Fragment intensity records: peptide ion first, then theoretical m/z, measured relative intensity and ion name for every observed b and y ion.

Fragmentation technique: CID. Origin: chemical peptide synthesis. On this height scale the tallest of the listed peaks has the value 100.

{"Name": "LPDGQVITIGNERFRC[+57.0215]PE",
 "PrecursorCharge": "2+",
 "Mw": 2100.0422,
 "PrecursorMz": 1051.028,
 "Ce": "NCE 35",
 "peak_list": [[582.764, 1, "y(9)++"], [610.320, 1, "b(6)"], [708.313, 2, "y(5)"], [746.372, 1, "y(12)++"], [795.906, 1, "y(13)++"], [824.451, 4, "b(8)"], [848.960, 3, "b(15)++"], [864.414, 5, "y(6)"], [888.446, 100, "y(15)++"], [928.975, 5, "b(16)++"], [937.535, 14, "b(9)"], [945.960, 24, "y(16)++"], [977.502, 6, "b(17)++"], [994.557, 2, "b(10)"], [1164.521, 1, "y(9)"]]}

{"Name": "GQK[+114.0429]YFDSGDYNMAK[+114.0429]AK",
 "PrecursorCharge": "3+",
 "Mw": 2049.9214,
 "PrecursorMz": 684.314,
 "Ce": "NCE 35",
 "peak_list": [[218.150, 12, "y(2)"], [296.148, 2, "b(4)++"], [369.682, 1, "b(5)++"], [388.708, 5, "y(6)++"], [427.196, 3, "b(6)++"], [428.225, 30, "b(3)"], [460.288, 31, "y(3)"], [470.239, 26, "y(7)++"], [499.222, 4, "b(8)++"], [527.753, 11, "y(8)++"], [531.325, 100, "y(4)"], [556.264, 24, "y(9)++"], [591.289, 22, "b(4)"], [599.780, 47, "y(10)++"], [638.267, 24, "b(10)++"], [657.293, 35, "y(11)++"], [662.365, 70, "y(5)"], [695.289, 9, "b(11)++"], [730.827, 33, "y(12)++"], [738.357, 24, "b(5)"], [760.809, 19, "b(12)++"], [776.408, 63, "y(6)"], [796.328, 13, "b(13)++"], [812.359, 79, "y(13)++"], [853.384, 28, "b(6)"], [917.397, 28, "b(14)++"], [933.428, 92, "y(14)++"], [939.472, 20, "y(7)"], [940.416, 16, "b(7)"], [952.915, 29, "b(15)++"], [997.437, 9, "b(8)"], [1054.499, 6, "y(8)"], [1111.520, 4, "y(9)"], [1112.464, 21, "b(9)"], [1198.552, 3, "y(10)"], [1275.528, 3, "b(10)"], [1313.579, 1, "y(11)"], [1389.571, 2, "b(11)"]]}

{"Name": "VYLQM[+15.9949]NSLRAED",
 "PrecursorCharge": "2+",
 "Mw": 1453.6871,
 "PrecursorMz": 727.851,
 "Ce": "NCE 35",
 "peak_list": [[263.139, 5, "b(2)"], [334.124, 3, "y(3)"], [376.223, 2, "b(3)"], [490.226, 16, "y(4)"], [504.282, 2, "b(4)"], [540.243, 5, "y(9)++"], [561.292, 17, "b(9)++"], [596.785, 32, "y(10)++"], [603.310, 6, "y(5)"], [651.317, 4, "b(5)"], [661.332, 100, "b(11)++"], [678.317, 3, "y(11)++"], [690.342, 5, "y(6)"], [765.360, 2, "b(6)"], [804.385, 8, "y(7)"], [852.392, 2, "b(7)"], [951.420, 11, "y(8)"], [965.476, 6, "b(8)"], [1079.479, 8, "y(9)"], [1121.577, 14, "b(9)"], [1192.614, 16, "b(10)"]]}

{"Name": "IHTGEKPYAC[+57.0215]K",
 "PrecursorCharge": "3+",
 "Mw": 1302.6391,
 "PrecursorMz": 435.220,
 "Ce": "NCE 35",
 "peak_list": [[147.113, 2, "y(1)"], [251.150, 30, "b(2)"], [307.143, 2, "y(2)"], [319.652, 24, "y(5)++"], [333.682, 2, "b(6)++"], [352.198, 6, "b(3)"], [378.181, 5, "y(3)"], [382.208, 2, "b(7)++"], [383.699, 2, "y(6)++"], [409.219, 9, "b(4)"], [476.731, 11, "y(8)++"], [499.259, 3, "b(9)++"], [527.255, 100, "y(9)++"], [538.262, 7, "b(5)"], [541.244, 5, "y(4)"], [579.274, 20, "b(10)++"], [595.785, 10, "y(10)++"], [638.297, 12, "y(5)"], [666.357, 5, "b(6)"]]}

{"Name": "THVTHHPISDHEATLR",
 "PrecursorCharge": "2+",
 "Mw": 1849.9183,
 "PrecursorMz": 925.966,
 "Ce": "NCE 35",
 "peak_list": [[338.182, 4, "b(3)"], [439.230, 2, "b(4)"], [460.288, 7, "y(4)"], [576.289, 8, "b(5)"], [589.330, 2, "y(5)"], [638.326, 3, "y(11)++"], [696.326, 2, "b(12)++"], [706.855, 2, "y(12)++"], [713.348, 35, "b(6)"], [726.389, 45, "y(6)"], [757.379, 8, "y(13)++"], [806.913, 12, "y(14)++"], [841.416, 3, "y(7)"], [875.443, 3, "y(15)++"], [1041.532, 3, "y(9)"], [1125.544, 28, "b(10)"], [1138.585, 100, "y(10)"], [1262.603, 1, "b(11)"], [1275.644, 38, "y(11)"], [1391.645, 5, "b(12)"], [1412.703, 10, "y(12)"], [1513.751, 8, "y(13)"], [1612.819, 1, "y(14)"], [1676.814, 2, "b(15)"]]}

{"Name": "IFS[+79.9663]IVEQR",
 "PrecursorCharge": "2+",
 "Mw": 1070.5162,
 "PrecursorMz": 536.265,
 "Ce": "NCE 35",
 "peak_list": [[175.119, 11, "y(1)"], [261.160, 49, "b(2)"], [266.148, 6, "y(4)++"], [303.178, 48, "y(2)"], [406.189, 5, "y(6)++"], [428.158, 27, "b(3)"], [432.220, 82, "y(3)"], [479.723, 56, "y(7)++"], [531.289, 36, "y(4)"], [541.242, 2, "b(4)"], [640.311, 19, "b(5)"], [644.373, 24, "y(5)"], [769.353, 7, "b(6)"], [811.371, 100, "y(6)"], [897.412, 7, "b(7)"], [958.439, 7, "y(7)"]]}